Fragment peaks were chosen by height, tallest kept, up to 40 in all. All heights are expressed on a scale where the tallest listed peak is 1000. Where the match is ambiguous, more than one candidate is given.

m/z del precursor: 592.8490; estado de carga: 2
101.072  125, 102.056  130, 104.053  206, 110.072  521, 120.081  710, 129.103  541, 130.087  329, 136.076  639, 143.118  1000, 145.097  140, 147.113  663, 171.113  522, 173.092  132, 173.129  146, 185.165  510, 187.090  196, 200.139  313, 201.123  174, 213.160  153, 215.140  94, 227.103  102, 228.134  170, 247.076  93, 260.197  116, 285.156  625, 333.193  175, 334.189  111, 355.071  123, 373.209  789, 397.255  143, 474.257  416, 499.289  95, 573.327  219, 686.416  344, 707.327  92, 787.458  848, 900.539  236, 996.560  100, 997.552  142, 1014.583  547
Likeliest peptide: AVNLTLVTPEK
Reliability: confident
Runners-up: nothing close
Mods: none; Elemental formula: C53H93N13O17; Calculated mass: 1183.6812 Da; Precursor mass error: +1.9 ppm; Intensity explained: 72%; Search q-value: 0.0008; Cleavage: one end was not made by the enzyme
Fragment annotation: 143.118 is a2, 787.458 is y7, 373.209 is y3, 147.113 is y1, 285.156 is b3, 1014.583 is y9, 129.103 is y1-H2O, 171.113 is b2, 185.165 is int(LV-CO), 474.257 is y4, 686.416 is y6, 130.087 is y1-NH3, 200.139 is int(NL-CO), 900.539 is y8, 573.327 is y5, 201.123 is int(VT), 228.134 is int(NL), 213.160 is int(LV), 173.129 is int(VT-CO), 997.552 is y9-NH3, 102.056 is E immonium, 227.103 is int(PE), 499.289 is b5, 215.140 is int(LT)

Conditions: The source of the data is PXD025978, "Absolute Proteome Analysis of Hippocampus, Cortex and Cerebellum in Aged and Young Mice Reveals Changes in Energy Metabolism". Origin (species): Mus musculus. The protease here was trypsin. Which instrument and fragmentation? Q Exactive HF and HCD.